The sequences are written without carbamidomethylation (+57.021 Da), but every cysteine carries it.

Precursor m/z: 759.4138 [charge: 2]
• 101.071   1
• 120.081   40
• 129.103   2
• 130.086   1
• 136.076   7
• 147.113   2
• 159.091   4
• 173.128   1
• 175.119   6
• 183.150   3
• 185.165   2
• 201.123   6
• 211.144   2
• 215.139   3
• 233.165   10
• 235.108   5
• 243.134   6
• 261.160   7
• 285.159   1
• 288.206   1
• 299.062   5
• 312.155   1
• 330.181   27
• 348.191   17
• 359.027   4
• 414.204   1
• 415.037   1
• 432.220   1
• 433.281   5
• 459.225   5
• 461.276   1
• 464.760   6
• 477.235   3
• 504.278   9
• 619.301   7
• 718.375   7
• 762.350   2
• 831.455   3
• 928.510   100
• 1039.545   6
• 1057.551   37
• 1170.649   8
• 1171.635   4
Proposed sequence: LSFIEPLVDTVER, confident
PTMs: none | Error: -0.4 ppm | Matched intensity: 88% | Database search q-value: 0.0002 | Precursor neutral mass: 1516.813 Da | Stretches of unproven order: L1-S2, T10-E12
Peak assignments: 175.119 -> y1, 504.278 -> y4, 619.301 -> y5, 718.375 -> y6, 831.455 -> y7, 928.510 -> y8, 464.760 -> y8++, 1057.551 -> y9, 1170.649 -> y10, 201.123 -> b2, 348.191 -> b3, 461.276 -> b4, 1039.545 -> y9-H2O, 330.181 -> b3-H2O, 173.128 -> a2, 433.281 -> a4, 183.150 -> int(PL-CO), 211.144 -> int(PL), 215.139 -> int(IE-CO), 233.165 -> int(FI-CO), 235.108 -> int(SF), 243.134 -> int(IE), 261.160 -> int(FI), 477.235 -> int(SFIE), 120.081 -> imm F

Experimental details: In terms of species, the sample is from Trypanosoma brucei. Recorded for this sample: material: cells; time: bloodstream form. Proteolysis was carried out with trypsin. Spectrometer: Q Exactive. These are deconvoluted peaks, so an ion of higher charge, the precursor included, can appear at its 1+ m/z.